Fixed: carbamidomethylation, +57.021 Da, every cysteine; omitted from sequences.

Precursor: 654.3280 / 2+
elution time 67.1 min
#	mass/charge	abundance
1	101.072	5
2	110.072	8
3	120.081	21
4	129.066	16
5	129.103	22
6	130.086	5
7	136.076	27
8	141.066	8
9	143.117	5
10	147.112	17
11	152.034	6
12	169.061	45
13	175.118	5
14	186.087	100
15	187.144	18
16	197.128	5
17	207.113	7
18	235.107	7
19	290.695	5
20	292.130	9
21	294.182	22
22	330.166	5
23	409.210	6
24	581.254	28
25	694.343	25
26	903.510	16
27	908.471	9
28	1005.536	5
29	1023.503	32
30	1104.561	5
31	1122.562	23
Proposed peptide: GQVDTLLGDDFK, probability 99%
PTMs: none | Chemical formula: C57H90N14O21 | Precursor mass error: +0.7 ppm | Explained intensity: 71% | Bonds covered: 8 of 11 | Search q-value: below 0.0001 | Order taken from the database: G1-Q2, T5-L6, G8-D9
Labelled peaks: 101.072 = imm Q | 120.081 = imm F | 129.103 = y1-H2O | 130.086 = y1-NH3 | 147.112 = y1 | 169.061 = b2-NH3 | 186.087 = b2 | 294.182 = y2 | 330.166 = internal-DTL | 409.210 = y3 | 581.254 = y5 | 694.343 = y6 | 908.471 = y8 | 1023.503 = y9 | 1104.561 = y10-H2O | 1122.562 = y10

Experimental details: Species: Microbacterium sp. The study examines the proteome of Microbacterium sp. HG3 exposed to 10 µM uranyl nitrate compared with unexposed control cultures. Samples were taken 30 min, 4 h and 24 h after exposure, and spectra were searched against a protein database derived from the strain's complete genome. Digestion enzyme: trypsin. The measurements were made on Q Exactive HF.